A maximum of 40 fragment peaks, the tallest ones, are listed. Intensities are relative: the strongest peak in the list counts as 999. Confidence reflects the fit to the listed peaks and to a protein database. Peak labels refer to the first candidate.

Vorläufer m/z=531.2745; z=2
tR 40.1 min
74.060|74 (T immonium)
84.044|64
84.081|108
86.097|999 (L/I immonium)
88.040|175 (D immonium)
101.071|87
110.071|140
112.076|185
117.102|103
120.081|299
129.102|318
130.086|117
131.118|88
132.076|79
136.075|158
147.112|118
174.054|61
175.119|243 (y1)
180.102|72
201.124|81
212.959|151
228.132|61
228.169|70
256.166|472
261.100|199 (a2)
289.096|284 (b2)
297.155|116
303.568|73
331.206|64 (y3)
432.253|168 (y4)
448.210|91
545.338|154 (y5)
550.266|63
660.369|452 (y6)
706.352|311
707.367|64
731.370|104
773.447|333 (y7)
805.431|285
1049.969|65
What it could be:
1) NC(pam)IDITGVR (prob. 99%)
PTMs: propionamide on C2
Precursor error: +0.9 ppm
Bond coverage: 6 of 8
Protein match: LMAN2 protein (LMAN2, A6QP36)
Neutral mass: 1060.534 Da
Order not fixed by the main ion series: N1-C2, G7-V8

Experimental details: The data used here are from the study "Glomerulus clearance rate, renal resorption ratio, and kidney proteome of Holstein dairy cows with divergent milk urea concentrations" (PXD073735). Origin (species): Bos taurus. Conditions of this sample: strain: German Holstein; material: kidney cortex and medulla; medium: total mixed ration, 15% crude protein. Enzyme: trypsin. Tandem mass spectra were obtained on Q Exactive HF.